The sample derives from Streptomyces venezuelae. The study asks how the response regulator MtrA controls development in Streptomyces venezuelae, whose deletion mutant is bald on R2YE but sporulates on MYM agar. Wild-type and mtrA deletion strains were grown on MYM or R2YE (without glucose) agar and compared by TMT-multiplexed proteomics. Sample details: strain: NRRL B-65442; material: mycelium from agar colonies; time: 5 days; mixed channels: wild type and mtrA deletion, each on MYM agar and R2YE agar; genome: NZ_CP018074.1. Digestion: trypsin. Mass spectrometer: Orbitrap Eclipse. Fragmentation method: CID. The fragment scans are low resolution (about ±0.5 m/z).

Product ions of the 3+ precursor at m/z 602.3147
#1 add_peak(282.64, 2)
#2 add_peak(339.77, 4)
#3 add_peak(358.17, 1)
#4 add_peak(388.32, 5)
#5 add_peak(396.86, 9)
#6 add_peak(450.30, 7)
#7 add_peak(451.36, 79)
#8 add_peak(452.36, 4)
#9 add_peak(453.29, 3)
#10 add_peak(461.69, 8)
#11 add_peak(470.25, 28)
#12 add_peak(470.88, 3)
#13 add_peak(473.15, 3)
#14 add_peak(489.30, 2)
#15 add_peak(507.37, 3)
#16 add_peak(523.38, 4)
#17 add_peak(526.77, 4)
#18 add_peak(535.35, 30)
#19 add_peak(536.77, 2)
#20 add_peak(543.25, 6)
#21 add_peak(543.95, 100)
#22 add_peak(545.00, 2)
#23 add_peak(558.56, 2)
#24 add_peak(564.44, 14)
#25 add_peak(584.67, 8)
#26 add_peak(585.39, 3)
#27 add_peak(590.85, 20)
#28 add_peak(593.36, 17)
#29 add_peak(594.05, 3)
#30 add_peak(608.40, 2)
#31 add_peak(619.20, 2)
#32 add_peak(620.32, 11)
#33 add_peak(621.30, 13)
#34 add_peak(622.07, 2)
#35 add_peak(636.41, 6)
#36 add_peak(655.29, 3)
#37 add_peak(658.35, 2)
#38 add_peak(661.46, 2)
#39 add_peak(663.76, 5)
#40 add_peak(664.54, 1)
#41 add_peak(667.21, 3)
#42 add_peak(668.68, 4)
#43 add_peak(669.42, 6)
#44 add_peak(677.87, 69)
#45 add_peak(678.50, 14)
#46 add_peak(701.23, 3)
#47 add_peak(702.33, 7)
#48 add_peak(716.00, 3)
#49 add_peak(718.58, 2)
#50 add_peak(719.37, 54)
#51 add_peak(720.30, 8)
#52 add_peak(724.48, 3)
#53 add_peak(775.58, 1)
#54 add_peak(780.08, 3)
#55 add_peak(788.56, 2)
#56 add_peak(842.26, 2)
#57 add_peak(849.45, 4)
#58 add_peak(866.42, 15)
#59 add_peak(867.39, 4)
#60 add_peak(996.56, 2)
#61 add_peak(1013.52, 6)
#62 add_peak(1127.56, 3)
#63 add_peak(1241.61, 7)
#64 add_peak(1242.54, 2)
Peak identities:
  451.36 y1
  564.44 y2
  678.50 y3
  339.77 y3^2
  396.86 y4^2
  470.25 y5^2
  543.95 y6^2
  593.36 y7^2
  724.48 y9^2
  358.17 b3
  473.15 b4
  620.32 b5
  719.37 b6
  866.42 b7
  1013.52 b8
  507.37 b8^2
  1127.56 b9
  1241.61 b10
  621.30 b10^2
  677.87 b11^2
  702.33 b6-17
  452.36 y1 isotope
  720.30 b6 isotope
  867.39 b7 isotope
  1242.54 b10 isotope
Match: NDQDFVFFNNLK(tmtpro) - 0.90
Mods: a TMTpro tag on K12
Formula: C77[13C]7H122N18[15N]2O24
Cleavages seen: 9 of 11
Measured neutral mass: 1803.922 Da
Order taken from the database: N1-Q3